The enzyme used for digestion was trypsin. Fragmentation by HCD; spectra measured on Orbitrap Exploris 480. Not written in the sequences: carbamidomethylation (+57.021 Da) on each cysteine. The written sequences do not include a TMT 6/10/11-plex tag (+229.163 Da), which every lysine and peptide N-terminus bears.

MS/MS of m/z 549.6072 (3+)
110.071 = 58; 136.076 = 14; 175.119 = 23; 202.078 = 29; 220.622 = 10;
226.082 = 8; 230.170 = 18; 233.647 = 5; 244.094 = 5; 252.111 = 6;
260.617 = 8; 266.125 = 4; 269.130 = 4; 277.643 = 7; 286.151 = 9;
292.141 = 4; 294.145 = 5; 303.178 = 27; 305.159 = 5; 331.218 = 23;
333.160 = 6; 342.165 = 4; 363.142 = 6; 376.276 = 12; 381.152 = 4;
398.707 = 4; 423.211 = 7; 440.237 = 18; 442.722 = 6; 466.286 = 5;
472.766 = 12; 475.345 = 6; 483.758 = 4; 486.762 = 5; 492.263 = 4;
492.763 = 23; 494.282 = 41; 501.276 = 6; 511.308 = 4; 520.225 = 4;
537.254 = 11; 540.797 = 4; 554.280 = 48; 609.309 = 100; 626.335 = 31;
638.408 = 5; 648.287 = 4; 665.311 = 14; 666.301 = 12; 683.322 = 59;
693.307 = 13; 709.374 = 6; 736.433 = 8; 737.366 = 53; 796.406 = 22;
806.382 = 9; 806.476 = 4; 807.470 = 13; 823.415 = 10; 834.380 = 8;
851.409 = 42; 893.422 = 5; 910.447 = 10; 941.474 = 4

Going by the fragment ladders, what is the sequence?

Neutral precursor mass: 1645.800 Da, from m/z 549.6072 at charge 3+.

Start at 19.018 (water plus a proton) and follow the y series from the C-terminus:
y1 175.119: +156.101 = R
y2 303.178: +128.059 = Q
y3 440.237: +137.059 = H
y4 554.280: +114.043 = N
y5 683.322: +129.042 = E
y6 796.406: +113.084 = L/I
y7 910.447: +114.041 = N
Remainder from the last y ion to MH+: 736.36 = a gap (residues unknown)

In the b series, reading runs from the N-terminus and begins at a proton (1.007):
b1 331.218: +330.211 = T with the terminal +229.16
b2 494.282: +163.064 = Y
b3 609.309: +115.027 = D
b4 737.366: +128.057 = Q
b5 851.409: +114.043 = N

Sequence matched: TYDQNLENHQR (theoretical mass 1645.801 Da). These steps cannot tell L from I.

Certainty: high, 99%
Interpreted peaks: H immonium (110.071); Y immonium (136.076); y1 (175.119); y3(2+) (220.622); whole tag (230.170); internal-DQ (244.094); internal-NH (252.111); internal-HQ (266.125); y4-NH3(2+) (269.130); y4(2+) (277.643); y2-NH3 (286.151); y2 (303.178); b1 (331.218); y5-H2O(2+) (333.160); y5(2+) (342.165); internal-ENH-H2O (363.142); internal-ENH (381.152); y6(2+) (398.707); y3-NH3 (423.211); y3 (440.237); a2 (466.286); b2 (494.282); y4-NH3 (537.254); y4 (554.280); b3 (609.309); y5-H2O (665.311); y5-NH3 (666.301); y5 (683.322); a4 (709.374); b4 (737.366); y6 (796.406); a5 (823.415); b5-NH3 (834.380); b5 (851.409); y7-NH3 (893.422); y7 (910.447)